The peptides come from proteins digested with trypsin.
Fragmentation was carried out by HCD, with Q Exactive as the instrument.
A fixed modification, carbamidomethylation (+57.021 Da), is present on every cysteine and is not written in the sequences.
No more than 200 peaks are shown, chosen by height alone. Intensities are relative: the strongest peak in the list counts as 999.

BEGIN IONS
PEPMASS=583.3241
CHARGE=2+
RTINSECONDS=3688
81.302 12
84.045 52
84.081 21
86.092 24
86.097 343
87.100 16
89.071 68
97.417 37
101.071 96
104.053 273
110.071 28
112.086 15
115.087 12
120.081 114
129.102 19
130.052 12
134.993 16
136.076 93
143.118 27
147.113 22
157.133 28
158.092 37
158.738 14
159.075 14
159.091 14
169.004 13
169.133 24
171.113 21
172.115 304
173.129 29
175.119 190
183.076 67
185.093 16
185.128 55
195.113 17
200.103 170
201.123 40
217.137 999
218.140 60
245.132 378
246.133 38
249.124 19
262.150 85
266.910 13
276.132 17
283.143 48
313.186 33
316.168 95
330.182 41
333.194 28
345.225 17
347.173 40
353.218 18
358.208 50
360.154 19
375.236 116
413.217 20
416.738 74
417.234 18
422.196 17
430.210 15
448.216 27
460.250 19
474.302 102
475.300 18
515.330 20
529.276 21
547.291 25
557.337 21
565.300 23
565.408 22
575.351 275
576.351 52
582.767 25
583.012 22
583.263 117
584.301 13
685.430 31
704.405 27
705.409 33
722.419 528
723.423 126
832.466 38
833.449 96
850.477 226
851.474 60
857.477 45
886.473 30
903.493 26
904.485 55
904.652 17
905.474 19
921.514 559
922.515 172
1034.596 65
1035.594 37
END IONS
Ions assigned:
- 175.119: y1
- 262.150: y2
- 375.236: y3
- 474.302: y4
- 575.351: y5
- 722.419: y6
- 850.477: y7
- 921.514: y8
- 1034.596: y9
- 245.132: b2
- 316.168: b3
- 158.092: y1-NH3
- 358.208: y3-NH3
- 557.337: y5-H2O
- 704.405: y6-H2O
- 832.466: y7-H2O
- 833.449: y7-NH3
- 416.738: y7-H2O^2
- 217.137: a2
- 157.133: int. LA-CO
- 173.129: int. TV-CO
- 185.128: int. LA
- 200.103: int. AQ
- 201.123: int. TV
- 249.124: int. FT
- 276.132: int. QF
- 313.186: int. LAQ
- 347.173: int. AQF
- 448.216: int. AQFT
- 84.045: immonium Q-NH3
- 86.097: immonium L/I
- 101.071: immonium Q
- 104.053: immonium M
- 112.086: immonium R-NH3
- 120.081: immonium F
- 87.100: immonium L/I iso1
- 218.140: a2 iso1
- 246.133: b2 iso1
- 576.351: y5 iso1
- 723.423: y6 iso1
- 851.474: y7 iso1
- 922.515: y8 iso1
- 1035.594: y9 iso1
Candidate peptides:
1. MLAQFTVLSR (almost certain)
Modifications: none
Molecular formula: C52H88N14O14S
Share of listed intensity explained: 77%
Bond coverage: 9 of 9
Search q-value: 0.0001
Neutral mass: 1164.634 Da